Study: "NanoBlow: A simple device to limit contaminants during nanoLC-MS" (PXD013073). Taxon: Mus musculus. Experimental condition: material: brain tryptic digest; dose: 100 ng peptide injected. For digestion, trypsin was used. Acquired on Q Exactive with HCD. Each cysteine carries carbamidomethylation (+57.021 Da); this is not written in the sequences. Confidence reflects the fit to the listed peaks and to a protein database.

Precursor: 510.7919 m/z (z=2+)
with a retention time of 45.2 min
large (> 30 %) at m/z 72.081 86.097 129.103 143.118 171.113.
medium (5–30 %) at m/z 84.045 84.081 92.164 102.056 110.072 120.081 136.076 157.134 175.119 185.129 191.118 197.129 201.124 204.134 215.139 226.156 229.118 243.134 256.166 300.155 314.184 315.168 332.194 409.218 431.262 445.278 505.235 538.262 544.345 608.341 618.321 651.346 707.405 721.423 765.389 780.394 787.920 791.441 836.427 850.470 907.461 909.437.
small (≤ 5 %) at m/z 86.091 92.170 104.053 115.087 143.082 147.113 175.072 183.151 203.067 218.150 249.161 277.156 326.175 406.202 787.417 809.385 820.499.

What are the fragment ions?
72.081 is V immonium, 84.045 is E-H2O immonium, 84.081 is K-NH3 immonium, 86.097 is L/I immonium, 102.056 is E immonium, 129.103 is y1-H2O, 136.076 is Y immonium, 143.118 is a2, 147.113 is y1, 171.113 is b2, 201.124 is int. VE-CO, 204.134 is y2, 215.139 is int. EL-CO, 229.118 is int. VE, 243.134 is int. EL, 249.161 is int. LY-CO, 277.156 is int. LY, 300.155 is b3, 314.184 is y3-H2O, 315.168 is y3-NH3, 332.194 is y3, 445.278 is y4, 608.341 is y5, 721.423 is y6, 850.470 is y7

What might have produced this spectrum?
AVELYIQGK (secure, 99%)
Likely also present: IAAFLQSDR (2+, m/z 510.78): 175.119 is y1, 185.129 is b2, 256.166 is b3, 505.235 is y4, 618.321 is y5, 765.389 is y6, 836.427 is y7, 907.461 is y8